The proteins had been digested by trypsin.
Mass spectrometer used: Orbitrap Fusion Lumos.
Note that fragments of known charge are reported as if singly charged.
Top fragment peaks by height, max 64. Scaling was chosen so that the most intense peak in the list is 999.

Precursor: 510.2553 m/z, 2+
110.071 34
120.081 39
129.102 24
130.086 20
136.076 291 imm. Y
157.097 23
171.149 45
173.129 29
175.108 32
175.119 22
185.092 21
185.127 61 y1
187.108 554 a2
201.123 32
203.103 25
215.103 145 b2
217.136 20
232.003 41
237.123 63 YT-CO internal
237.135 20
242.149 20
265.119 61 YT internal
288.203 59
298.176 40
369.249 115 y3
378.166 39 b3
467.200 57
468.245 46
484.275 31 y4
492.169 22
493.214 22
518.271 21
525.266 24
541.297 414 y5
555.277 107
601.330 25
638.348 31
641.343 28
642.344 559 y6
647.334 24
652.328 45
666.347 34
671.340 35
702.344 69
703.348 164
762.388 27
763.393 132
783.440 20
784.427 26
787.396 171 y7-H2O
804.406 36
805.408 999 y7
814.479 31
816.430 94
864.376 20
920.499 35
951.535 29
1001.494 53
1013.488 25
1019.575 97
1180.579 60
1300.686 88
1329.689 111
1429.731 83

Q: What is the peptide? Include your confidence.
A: DVYTGDALR[+10.0083]
Posterior probability: 0.99
Close rivals: nothing close

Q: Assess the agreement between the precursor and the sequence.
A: theoretical_mz=510.2552; error=+0.2 ppm.

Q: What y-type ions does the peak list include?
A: y1, y3, y4, y5, y6 and y7.

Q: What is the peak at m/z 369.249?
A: m/z 369.249 corresponds to y3, i.e. the last 3 residues (ALR), charge 1+.